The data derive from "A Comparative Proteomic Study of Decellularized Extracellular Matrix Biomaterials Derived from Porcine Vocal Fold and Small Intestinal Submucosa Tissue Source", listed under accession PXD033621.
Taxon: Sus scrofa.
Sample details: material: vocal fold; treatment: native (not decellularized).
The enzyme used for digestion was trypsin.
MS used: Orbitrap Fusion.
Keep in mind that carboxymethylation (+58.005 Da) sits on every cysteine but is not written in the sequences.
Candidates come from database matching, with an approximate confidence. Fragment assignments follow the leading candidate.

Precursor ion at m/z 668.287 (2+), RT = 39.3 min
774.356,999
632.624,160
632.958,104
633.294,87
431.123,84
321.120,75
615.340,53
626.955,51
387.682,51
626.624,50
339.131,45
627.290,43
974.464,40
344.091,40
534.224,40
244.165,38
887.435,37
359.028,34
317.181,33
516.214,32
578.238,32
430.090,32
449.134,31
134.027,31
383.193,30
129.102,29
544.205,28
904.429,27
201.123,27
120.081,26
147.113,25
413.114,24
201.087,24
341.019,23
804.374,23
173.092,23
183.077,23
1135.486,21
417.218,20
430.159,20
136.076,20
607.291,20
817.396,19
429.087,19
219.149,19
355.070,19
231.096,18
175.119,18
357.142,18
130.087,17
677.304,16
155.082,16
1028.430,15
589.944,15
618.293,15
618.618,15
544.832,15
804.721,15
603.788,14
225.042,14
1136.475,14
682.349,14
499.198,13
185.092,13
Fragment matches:
175.119 → y1
417.218 → y4
578.238 → y5
677.304 → y6
774.356 → y7
387.682 → y7(2+)
887.435 → y8
974.464 → y9
1135.486 → y10
201.087 → b2
449.134 → b4
183.077 → b2-H2O
344.091 → b3-H2O
431.123 → b4-H2O
544.205 → b5-H2O
173.092 → a2
201.123 → int SI
Sequence: EACSIPVCGQGR [high, 99%]
Share of listed intensity explained: 50%
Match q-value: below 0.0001
Observed mass: 1334.559 Da